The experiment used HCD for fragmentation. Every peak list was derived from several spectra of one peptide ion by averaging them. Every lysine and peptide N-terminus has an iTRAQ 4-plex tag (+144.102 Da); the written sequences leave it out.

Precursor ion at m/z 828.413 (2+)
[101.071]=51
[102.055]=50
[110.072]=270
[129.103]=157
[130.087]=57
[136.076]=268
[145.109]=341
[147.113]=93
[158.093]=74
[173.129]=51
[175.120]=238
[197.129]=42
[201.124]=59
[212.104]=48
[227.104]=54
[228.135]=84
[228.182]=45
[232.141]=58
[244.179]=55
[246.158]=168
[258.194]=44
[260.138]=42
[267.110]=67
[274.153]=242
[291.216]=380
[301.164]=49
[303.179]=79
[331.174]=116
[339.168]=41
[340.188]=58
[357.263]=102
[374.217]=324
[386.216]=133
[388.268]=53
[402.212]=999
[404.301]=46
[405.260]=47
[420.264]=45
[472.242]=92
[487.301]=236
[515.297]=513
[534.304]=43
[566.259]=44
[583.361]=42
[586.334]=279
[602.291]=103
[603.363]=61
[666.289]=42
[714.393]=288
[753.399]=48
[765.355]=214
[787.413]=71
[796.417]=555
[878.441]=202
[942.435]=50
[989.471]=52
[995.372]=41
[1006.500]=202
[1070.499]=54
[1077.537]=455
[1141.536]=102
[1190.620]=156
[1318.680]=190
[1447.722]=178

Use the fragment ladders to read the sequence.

From precursor m/z 828.413 and charge 2+, the neutral mass comes to 1654.811 Da.

y series read C-terminus first; origin at water plus a proton (19.018):
y1 175.120: +156.102 = R
y2 232.141: +57.021 = G
y3 303.179: +71.038 = A
y? 666.289: +363.110 = residues left unassigned
y? 942.435: +276.146 = a gap, perhaps L/I + Y
y? 1070.499: +128.064 = Q
y? 1141.536: +71.037 = A
Step from the final y ion to the whole peptide (MH+): 514.28 = residues left unassigned

Take a proton (1.007) as the start and read the b series from the N-terminus:
b1 274.153: +273.146 = E with the terminal +144.10
b2 331.174: +57.021 = G
b3 402.212: +71.038 = A
b4 515.297: +113.085 = L/I
b5 586.334: +71.037 = A
b6 714.393: +128.059 = Q

Putting the steps together: EGALAQ[276.146][363.110]AGR. This is not a full sequence. L stands for leucine or isoleucine, which have the same mass.

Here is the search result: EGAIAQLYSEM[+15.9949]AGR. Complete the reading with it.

276.146 Da is LY, whose residues add up to 276.147.
363.110 Da is SEM[+15.9949], whose residues add up to 363.110.
Calculated mass 1654.811 Da; observed 1654.811 Da.

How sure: confident, 99%
What each peak is: 175.120 [y1]; 232.141 [y2]; 303.179 [y3]; 666.289 [y6]; 942.435 [y8]; 1070.499 [y9]; 1141.536 [y10]; 274.153 [b1]; 331.174 [b2]; 402.212 [b3]; 515.297 [b4]; 586.334 [b5]; 714.393 [b6]; 158.093 [y1-NH3]; 386.216 [y4-CH4SO]; 602.291 [y6-CH4SO]; 765.355 [y7-CH4SO]; 878.441 [y8-CH4SO]; 1006.500 [y9-CH4SO]; 1077.537 [y10-CH4SO]; 1190.620 [y11-CH4SO]; 1318.680 [y13-CH4SO]; 246.158 [a1]; 374.217 [a3]; 487.301 [a4]; 796.417 [precursor-CH4SO^2+]; 101.071 [imm Q]; 102.055 [imm E]; 136.076 [imm Y]; 145.109 [cleaved tag]